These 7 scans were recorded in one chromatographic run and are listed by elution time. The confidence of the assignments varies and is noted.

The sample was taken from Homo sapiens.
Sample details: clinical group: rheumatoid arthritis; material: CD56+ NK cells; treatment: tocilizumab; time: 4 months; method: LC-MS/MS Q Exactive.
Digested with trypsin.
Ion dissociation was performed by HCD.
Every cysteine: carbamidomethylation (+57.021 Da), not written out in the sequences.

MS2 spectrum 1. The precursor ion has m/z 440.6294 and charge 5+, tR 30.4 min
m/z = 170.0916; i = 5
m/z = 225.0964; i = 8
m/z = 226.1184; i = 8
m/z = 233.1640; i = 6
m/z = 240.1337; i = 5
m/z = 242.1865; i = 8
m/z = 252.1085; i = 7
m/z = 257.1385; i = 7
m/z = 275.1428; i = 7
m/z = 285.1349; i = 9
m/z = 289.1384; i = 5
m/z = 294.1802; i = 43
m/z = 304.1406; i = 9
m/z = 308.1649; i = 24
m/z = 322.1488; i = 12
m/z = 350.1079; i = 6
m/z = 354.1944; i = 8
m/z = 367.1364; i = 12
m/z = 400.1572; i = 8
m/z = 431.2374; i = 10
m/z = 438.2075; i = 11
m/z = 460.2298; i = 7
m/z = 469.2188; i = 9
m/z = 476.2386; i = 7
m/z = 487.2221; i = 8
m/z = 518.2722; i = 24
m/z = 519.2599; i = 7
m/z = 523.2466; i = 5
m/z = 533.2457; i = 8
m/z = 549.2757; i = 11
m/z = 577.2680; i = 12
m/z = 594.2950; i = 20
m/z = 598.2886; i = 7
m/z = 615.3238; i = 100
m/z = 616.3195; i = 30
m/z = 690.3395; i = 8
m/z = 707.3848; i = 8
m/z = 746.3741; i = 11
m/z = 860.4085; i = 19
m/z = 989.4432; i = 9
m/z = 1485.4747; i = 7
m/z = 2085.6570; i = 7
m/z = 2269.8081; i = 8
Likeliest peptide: IKVDNHLFNKENMPSHFK at M+1
Confidence: very likely
Lower-ranked matches: -
Modifications: none; Calculated mass: 2197.1102 Da; Bond coverage: 10 of 17
Labelled peaks: 225.0964 (int SH) | 242.1865 (b2) | 252.1085 (int NH) | 257.1385 (int HF-28) | 285.1349 (int HF) | 294.1802 (y2) | 304.1406 (int PSH-18) | 308.1649 (y5(2+)) | 322.1488 (int PSH) | 354.1944 (b6(2+)) | 367.1364 (int DNH) | 431.2374 (y3) | 460.2298 (y11(3+)) | 469.2188 (int PSHF) | 518.2722 (y4) | 598.2886 (y5-17) | 615.3238 (y5) | 707.3848 (b6) | 746.3741 (y6) | 860.4085 (y7) | 989.4432 (y8)

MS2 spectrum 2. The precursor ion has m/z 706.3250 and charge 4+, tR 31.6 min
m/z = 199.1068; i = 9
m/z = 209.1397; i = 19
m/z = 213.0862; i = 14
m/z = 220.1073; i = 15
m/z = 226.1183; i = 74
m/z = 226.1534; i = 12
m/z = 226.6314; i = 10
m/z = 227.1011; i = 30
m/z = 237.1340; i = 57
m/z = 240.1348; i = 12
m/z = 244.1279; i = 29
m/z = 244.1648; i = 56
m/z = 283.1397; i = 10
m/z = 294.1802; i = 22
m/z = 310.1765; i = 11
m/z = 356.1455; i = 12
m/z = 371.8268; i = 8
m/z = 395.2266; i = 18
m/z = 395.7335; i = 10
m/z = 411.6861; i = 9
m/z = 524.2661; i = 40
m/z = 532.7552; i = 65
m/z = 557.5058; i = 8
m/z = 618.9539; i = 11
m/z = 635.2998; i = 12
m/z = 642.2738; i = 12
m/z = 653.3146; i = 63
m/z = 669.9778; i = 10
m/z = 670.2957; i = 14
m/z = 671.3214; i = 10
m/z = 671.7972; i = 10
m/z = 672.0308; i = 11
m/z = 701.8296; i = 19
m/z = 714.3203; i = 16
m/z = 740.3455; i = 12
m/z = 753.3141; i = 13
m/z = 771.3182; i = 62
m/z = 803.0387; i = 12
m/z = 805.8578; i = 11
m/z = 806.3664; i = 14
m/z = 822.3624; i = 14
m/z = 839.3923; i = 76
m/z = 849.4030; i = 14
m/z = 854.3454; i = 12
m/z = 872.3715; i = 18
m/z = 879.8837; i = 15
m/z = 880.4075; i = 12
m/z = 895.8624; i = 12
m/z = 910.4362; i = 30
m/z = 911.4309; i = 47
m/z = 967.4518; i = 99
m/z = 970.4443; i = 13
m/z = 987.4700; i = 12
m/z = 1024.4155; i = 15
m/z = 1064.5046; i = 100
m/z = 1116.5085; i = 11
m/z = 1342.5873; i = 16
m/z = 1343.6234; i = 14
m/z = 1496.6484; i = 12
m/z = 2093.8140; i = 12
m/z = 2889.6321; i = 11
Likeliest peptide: DGDKPEETQGKAEKDEPGAWEETFK at M+1
Confidence: very likely
Lower-ranked matches: -
Modifications: none; Calculated mass: 2820.2726 Da; Bond coverage: 12 of 24
Labelled peaks: 199.1068 (int PE-28) | 226.1183 (int PGA) | 226.1534 (int KP) | 227.1011 (int PE) | 244.1279 (int DK) | 294.1802 (y2) | 356.1455 (int PEE) | 395.2266 (y3) | 411.6861 (y6-17(2+)) | 524.2661 (y4) | 532.7552 (y9(2+)) | 618.9539 (b17(3+)) | 635.2998 (y5-18) | 642.2738 (b6) | 653.3146 (y5) | 701.8296 (precursor-17(4+)) | 753.3141 (b7-18) | 771.3182 (b7) | 805.8578 (b15-18(2+)) | 806.3664 (b15-17(2+)) | 822.3624 (y6-17) | 839.3923 (y6) | 854.3454 (b8-18) | 872.3715 (b8) | 910.4362 (y7) | 911.4309 (y16(2+)) | 967.4518 (y8) | 1064.5046 (y9)

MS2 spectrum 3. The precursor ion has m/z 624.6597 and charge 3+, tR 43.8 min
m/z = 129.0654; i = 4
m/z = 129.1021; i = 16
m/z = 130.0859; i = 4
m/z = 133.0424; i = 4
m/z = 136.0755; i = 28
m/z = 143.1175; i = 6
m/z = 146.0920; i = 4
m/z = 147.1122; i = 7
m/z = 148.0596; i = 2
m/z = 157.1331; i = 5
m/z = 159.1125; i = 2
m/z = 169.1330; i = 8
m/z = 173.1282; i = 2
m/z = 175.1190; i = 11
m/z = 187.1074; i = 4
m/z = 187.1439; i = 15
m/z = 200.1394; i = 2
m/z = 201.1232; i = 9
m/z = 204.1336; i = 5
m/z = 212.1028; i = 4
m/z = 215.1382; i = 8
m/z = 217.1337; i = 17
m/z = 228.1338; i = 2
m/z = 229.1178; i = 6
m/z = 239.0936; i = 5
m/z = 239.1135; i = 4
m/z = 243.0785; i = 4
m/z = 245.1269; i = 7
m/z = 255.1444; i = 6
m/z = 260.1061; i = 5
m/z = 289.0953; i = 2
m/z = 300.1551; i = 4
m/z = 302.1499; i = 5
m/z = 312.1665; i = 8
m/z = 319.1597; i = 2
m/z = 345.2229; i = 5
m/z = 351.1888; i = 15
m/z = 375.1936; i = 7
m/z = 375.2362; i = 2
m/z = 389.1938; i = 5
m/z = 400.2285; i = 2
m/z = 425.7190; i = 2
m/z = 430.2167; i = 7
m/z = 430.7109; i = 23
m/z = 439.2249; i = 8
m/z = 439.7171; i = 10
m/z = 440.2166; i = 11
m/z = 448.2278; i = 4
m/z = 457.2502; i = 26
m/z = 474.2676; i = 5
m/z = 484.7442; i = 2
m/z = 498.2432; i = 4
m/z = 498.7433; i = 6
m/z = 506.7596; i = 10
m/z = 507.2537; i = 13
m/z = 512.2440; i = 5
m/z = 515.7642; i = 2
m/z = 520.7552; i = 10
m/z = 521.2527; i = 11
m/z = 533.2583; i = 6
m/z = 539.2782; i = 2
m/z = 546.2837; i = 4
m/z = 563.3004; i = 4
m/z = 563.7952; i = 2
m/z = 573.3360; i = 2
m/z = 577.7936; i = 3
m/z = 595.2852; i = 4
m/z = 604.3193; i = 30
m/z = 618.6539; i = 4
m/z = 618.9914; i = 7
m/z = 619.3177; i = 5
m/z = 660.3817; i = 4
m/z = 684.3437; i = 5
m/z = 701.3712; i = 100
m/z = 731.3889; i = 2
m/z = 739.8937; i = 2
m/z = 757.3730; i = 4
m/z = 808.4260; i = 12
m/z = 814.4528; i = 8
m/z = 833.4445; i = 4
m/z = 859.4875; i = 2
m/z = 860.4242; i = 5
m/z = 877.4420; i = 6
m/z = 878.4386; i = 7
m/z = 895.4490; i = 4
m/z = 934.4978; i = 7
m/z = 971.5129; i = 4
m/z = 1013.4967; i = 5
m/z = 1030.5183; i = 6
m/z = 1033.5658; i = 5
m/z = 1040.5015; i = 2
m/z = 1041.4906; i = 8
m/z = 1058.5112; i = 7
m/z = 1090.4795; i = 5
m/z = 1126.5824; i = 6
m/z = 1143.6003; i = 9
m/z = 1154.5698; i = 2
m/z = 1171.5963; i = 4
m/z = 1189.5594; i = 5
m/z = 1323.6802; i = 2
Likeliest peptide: QQHRPFTYLPFGAGPR
Confidence: near certain
Lower-ranked matches: -
Modifications: none; Calculated mass: 1870.9591 Da; Precursor error: -1.0 ppm; Bond coverage: 9 of 15
Labelled peaks: 129.0654 (int GA) | 136.0755 (imm. Y) | 175.1190 (y1) | 217.1337 (int PF-28) | 239.1135 (b2-18) | 245.1269 (int PF) | 255.1444 (y2-17) | 302.1499 (int PFG) | 312.1665 (y3-17) | 351.1888 (y7(2+)) | 389.1938 (b6-17(2+)) | 400.2285 (y4) | 439.2249 (b7-18(2+)) | 439.7171 (b7-17(2+)) | 440.2166 (b7-17(2+)+i) | 448.2278 (b7(2+)) | 457.2502 (y5) | 520.7552 (b8-18(2+)) | 521.2527 (b8-18(2+)+i) | 533.2583 (b4-17) | 577.7936 (b9-17(2+)) | 604.3193 (y6) | 618.6539 (precursor-18(3+)) | 618.9914 (precursor-18(3+)+i) | 684.3437 (y7-17) | 701.3712 (y7) | 731.3889 (y13-17(2+)) | 739.8937 (y13(2+)) | 808.4260 (y14(2+)) | 814.4528 (y8) | 877.4420 (b7-18) | 878.4386 (b7-18+i) | 895.4490 (b7) | 1030.5183 (a8) | 1040.5015 (b8-18) | 1041.4906 (b8-17) | 1058.5112 (b8) | 1143.6003 (a9) | 1154.5698 (b9-17) | 1171.5963 (b9)

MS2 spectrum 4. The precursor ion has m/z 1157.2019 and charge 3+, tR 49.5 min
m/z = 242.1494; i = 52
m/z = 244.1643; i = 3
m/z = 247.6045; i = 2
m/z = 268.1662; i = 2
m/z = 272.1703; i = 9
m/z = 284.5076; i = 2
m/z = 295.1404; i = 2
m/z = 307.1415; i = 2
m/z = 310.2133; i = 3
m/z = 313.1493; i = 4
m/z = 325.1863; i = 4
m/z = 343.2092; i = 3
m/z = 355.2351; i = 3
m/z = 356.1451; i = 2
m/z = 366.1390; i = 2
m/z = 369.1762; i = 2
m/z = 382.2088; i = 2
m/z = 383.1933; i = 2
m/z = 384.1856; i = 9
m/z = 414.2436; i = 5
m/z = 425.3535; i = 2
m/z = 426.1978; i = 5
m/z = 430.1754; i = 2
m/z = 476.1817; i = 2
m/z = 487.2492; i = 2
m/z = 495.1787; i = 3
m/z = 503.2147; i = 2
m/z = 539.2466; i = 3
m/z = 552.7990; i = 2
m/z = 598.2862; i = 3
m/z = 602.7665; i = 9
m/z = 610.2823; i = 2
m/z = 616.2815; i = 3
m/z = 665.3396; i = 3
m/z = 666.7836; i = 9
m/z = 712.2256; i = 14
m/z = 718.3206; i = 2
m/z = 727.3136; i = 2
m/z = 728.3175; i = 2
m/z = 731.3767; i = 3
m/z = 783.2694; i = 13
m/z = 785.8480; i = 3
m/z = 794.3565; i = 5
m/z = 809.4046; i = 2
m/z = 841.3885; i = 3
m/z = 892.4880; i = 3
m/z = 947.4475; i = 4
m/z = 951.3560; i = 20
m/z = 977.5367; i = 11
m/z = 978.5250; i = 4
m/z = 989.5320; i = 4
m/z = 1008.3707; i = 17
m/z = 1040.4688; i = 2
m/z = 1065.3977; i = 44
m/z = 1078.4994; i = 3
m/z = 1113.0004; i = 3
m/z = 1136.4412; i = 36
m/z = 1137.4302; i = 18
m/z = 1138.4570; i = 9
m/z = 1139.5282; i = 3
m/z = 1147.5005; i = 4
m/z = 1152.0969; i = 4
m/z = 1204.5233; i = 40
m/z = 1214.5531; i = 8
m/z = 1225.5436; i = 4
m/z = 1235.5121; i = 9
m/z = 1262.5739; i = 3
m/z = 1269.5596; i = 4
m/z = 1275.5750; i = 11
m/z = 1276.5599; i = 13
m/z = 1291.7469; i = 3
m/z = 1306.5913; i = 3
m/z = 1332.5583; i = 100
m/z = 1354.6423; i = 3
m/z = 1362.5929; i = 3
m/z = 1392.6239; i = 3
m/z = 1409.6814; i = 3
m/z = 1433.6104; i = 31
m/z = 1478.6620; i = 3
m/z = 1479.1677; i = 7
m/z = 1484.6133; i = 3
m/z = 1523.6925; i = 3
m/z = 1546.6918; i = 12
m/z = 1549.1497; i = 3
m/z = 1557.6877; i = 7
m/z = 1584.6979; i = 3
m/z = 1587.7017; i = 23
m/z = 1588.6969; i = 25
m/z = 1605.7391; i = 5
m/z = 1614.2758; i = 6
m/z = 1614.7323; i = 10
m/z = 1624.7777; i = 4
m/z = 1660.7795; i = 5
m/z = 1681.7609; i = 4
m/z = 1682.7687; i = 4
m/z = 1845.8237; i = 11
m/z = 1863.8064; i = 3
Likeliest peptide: LQLGTSQEGQGQTASHGELLTPVAGGPAAGCCCR at M+1
Confidence: toss-up
Lower-ranked matches: LQLGTSQ(+0.98)EGQGQTASHGELLTPVAGGPAAGCCCR [long shot]; LQLGTSQEGQGQ(+0.98)TASHGELLTPVAGGPAAGCCCR [long shot]
Labelled peaks, assuming the first: 242.1494 (b2) | 268.1662 (int PVA) | 325.1863 (int PVAG) | 355.2351 (b3) | 382.2088 (int PVAGG) | 476.1817 (y8(2+)) | 495.1787 (y3) | 666.7836 (y13(2+)) | 712.2256 (y5) | 783.2694 (y6) | 951.3560 (y8) | 1008.3707 (y9) | 1065.3977 (y10) | 1113.0004 (y22-17(2+)) | 1136.4412 (y11) | 1235.5121 (y12) | 1269.5596 (y25-17(2+)) | 1306.5913 (y26(2+)) | 1332.5583 (y13) | 1362.5929 (y27-17(2+)) | 1433.6104 (y14) | 1478.6620 (y29(2+)) | 1479.1677 (y29(2+)+i) | 1546.6918 (y15) | 1557.6877 (y31(2+)) | 1845.8237 (y18)

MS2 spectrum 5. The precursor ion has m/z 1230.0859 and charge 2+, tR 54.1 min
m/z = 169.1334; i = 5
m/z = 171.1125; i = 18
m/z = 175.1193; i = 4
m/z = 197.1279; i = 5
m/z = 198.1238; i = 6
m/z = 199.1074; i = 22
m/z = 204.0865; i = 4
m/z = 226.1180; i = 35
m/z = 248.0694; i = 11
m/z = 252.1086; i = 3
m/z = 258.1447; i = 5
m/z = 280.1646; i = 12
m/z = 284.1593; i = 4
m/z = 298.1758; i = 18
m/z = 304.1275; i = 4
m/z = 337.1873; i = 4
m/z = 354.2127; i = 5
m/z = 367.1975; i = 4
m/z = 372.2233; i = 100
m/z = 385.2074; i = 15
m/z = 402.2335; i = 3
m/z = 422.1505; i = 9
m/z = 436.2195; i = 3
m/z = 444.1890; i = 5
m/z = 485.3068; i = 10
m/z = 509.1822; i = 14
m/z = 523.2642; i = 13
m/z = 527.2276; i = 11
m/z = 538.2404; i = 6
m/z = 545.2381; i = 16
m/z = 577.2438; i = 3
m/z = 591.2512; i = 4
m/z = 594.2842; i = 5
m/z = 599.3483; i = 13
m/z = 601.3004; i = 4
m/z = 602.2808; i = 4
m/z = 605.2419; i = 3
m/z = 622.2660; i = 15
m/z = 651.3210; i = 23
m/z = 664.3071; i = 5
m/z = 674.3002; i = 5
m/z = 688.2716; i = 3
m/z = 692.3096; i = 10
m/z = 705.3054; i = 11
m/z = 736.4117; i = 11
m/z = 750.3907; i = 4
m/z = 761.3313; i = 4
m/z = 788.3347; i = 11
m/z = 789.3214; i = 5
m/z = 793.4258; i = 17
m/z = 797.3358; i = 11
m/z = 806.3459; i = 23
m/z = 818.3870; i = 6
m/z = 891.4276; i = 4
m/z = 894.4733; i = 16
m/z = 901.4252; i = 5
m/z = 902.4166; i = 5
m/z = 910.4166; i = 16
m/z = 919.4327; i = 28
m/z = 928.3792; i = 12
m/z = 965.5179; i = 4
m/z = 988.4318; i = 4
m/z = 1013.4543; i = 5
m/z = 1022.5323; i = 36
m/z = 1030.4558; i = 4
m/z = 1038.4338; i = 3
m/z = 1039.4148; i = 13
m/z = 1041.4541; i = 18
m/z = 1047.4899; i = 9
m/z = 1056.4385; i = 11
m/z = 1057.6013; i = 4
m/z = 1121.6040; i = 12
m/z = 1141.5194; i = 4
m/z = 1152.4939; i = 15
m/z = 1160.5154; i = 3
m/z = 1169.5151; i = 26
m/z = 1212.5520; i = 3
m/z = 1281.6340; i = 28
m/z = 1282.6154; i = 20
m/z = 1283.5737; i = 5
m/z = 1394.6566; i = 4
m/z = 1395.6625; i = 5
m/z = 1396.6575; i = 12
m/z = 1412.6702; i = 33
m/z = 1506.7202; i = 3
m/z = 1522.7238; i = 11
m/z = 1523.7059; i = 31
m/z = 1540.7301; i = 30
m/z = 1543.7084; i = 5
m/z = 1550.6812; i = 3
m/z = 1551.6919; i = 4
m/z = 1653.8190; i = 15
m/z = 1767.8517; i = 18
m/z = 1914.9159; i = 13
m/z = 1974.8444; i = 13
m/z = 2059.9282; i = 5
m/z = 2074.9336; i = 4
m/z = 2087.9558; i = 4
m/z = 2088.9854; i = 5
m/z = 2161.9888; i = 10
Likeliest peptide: TPVSCFNIQMCVGATGHNIPQK
Confidence: near certain
Lower-ranked matches: -
Modifications: only the fixed ones; Calculated mass: 2458.1556 Da; Precursor error: +0.7 ppm; Bond coverage: 18 of 21
Labelled peaks: 169.1334 (int PV-28) | 171.1125 (a2) | 197.1279 (int PV) | 198.1238 (int PQ-28) | 199.1074 (b2) | 226.1180 (int PQ) | 248.0694 (int SC) | 252.1086 (int HN) | 258.1447 (y2-17) | 280.1646 (b3-18) | 284.1593 (int PVS) | 298.1758 (b3) | 354.2127 (y3-18) | 367.1975 (b4-18) | 372.2233 (y3) | 385.2074 (b4) | 422.1505 (int CFN) | 444.1890 (int PVSC) | 485.3068 (y4) | 509.1822 (int SCFN) | 527.2276 (b5-18) | 545.2381 (b5) | 599.3483 (y5) | 664.3071 (a6) | 674.3002 (b6-18) | 692.3096 (b6) | 705.3054 (int PVSCFN) | 736.4117 (y6) | 788.3347 (b7-18) | 789.3214 (b7-17) | 793.4258 (y7) | 806.3459 (b7) | 894.4733 (y8) | 901.4252 (b8-18) | 902.4166 (b8-17) | 919.4327 (b8) | 965.5179 (y9) | 1022.5323 (y10) | 1030.4558 (b9-17) | 1047.4899 (b9) | 1121.6040 (y11) | 1160.5154 (b10-18) | 1281.6340 (y12) | 1394.6566 (y13-18) | 1395.6625 (y13-17) | 1412.6702 (y13) | 1522.7238 (y14-18) | 1523.7059 (y14-17) | 1540.7301 (y14) | 1653.8190 (y15) | 1767.8517 (y16) | 1914.9159 (y17) | 1974.8444 (b18) | 2074.9336 (y18) | 2087.9558 (b19) | 2161.9888 (y19)

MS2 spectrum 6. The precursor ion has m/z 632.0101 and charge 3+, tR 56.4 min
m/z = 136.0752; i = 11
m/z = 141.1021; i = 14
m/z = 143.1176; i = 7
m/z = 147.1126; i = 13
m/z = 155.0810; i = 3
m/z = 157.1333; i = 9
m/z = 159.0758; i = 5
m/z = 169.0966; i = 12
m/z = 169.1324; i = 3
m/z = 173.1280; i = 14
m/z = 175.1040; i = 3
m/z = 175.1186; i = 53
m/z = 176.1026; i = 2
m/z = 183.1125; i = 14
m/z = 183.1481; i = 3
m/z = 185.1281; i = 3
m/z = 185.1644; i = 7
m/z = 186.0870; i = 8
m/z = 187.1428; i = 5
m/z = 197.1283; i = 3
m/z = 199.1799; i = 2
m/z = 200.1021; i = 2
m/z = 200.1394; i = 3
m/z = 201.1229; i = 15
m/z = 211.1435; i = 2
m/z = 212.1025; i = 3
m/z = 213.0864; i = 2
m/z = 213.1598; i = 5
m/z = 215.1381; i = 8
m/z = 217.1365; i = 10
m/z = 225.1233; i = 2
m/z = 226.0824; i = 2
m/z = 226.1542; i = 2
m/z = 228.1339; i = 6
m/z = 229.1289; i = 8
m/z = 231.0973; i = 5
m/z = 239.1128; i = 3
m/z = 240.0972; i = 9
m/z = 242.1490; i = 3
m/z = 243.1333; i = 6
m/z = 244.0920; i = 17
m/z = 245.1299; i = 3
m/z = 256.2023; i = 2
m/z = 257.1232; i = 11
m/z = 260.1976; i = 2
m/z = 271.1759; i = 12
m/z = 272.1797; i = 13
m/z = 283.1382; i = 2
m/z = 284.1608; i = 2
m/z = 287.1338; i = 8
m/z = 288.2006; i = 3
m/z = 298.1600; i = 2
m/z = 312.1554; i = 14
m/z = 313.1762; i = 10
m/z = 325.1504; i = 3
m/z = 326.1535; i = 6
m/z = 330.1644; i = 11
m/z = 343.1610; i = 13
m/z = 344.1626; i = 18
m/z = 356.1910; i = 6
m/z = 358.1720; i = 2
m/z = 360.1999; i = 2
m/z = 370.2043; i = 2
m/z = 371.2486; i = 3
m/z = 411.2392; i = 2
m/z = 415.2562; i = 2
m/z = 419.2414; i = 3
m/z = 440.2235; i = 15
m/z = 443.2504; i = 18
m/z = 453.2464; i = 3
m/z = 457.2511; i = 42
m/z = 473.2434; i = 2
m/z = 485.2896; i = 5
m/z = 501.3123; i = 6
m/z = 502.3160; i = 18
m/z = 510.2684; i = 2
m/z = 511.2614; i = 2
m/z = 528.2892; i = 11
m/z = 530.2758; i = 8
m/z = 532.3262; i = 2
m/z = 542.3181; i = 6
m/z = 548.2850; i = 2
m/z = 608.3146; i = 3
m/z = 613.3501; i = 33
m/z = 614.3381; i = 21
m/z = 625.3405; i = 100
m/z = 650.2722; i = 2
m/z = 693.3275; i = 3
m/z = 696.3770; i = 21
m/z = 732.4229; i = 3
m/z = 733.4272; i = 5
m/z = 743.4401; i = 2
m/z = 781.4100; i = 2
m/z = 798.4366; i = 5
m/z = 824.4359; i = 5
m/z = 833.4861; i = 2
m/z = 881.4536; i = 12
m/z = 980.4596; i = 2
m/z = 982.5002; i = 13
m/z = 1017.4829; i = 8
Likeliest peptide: VTELVQQLTGQAPAPGQR at M+1
Confidence: very likely
Lower-ranked matches: -
Modifications: none; Calculated mass: 1892.0116 Da; Bond coverage: 14 of 17
Labelled peaks: 141.1021 (int AP-28) | 155.0810 (int PG) | 159.0758 (int TG) | 169.0966 (int AP) | 173.1280 (a2) | 175.1186 (y1) | 183.1125 (b2-18) | 185.1644 (int LV-28) | 186.0870 (int GQ) | 187.1428 (int LT-28) | 197.1283 (int LT-18) | 200.1021 (int QA) | 200.1394 (int VQ-28) | 201.1229 (b2) | 213.0864 (int TE-18) | 213.1598 (int LV) | 215.1381 (int LT) | 225.1233 (int EL-18) | 228.1339 (int VQ) | 229.1289 (y4(2+)) | 231.0973 (int TE) | 242.1490 (int QL) | 243.1333 (int EL) | 257.1232 (int QQ) | 283.1382 (int PGQ) | 287.1338 (int TGQ) | 312.1554 (b3-18) | 313.1762 (y6(2+)) | 330.1644 (b3) | 356.1910 (int VQQ) | 358.1720 (int TGQA) | 360.1999 (y3) | 415.2562 (a4) | 440.2235 (y4-17) | 443.2504 (b4) | 457.2511 (y4) | 511.2614 (y5-17) | 528.2892 (y5) | 542.3181 (b5) | 608.3146 (y6-17) | 625.3405 (y6) | 696.3770 (y7) | 781.4100 (b7-17) | 798.4366 (b7) | 824.4359 (y8) | 881.4536 (y9) | 982.5002 (y10)

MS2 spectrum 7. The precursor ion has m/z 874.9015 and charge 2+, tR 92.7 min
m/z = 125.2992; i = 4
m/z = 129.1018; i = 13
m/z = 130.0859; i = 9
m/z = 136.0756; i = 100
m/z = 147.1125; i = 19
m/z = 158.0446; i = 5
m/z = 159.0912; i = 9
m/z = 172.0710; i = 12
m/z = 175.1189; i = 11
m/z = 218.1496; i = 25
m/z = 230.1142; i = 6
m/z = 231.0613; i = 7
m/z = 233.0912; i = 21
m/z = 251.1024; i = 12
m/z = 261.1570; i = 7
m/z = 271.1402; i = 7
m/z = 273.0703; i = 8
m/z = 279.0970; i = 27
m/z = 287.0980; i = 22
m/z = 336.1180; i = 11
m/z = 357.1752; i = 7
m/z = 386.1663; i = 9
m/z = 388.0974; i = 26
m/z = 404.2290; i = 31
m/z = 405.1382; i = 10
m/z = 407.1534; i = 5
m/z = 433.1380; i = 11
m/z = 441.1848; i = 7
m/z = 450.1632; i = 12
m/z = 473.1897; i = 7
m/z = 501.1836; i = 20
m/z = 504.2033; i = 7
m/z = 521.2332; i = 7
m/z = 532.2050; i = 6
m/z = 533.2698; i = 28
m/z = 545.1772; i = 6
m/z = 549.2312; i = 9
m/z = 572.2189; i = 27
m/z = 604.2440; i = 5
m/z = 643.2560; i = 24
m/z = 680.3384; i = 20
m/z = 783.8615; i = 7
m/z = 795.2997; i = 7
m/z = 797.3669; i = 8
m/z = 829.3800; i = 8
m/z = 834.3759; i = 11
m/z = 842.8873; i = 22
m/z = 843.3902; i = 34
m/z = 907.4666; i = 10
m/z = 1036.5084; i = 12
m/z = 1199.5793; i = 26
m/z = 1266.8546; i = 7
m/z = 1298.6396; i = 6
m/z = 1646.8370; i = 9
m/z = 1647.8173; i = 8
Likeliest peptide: YDGNVYENLFEWAK at M+1
Confidence: very likely
Lower-ranked matches: -
Modifications: none; Calculated mass: 1746.7890 Da; Bond coverage: 11 of 13
Labelled peaks: 129.1018 (y1-18) | 130.0859 (y1-17) | 136.0756 (imm. Y) | 147.1125 (y1) | 159.0912 (imm. W) | 172.0710 (int GN) | 218.1496 (y2) | 251.1024 (a2) | 261.1570 (int LF) | 271.1402 (int GNV) | 279.0970 (b2) | 287.0980 (int DGN) | 336.1180 (b3) | 357.1752 (int ENL) | 386.1663 (int DGNV) | 404.2290 (y3) | 407.1534 (int YEN) | 433.1380 (b4-17) | 450.1632 (b4) | 521.2332 (a5) | 532.2050 (b5-17) | 533.2698 (y4) | 549.2312 (b5) | 680.3384 (y5) | 783.8615 (y13-18(2+)) | 907.4666 (y7) | 1036.5084 (y8) | 1199.5793 (y9) | 1298.6396 (y10)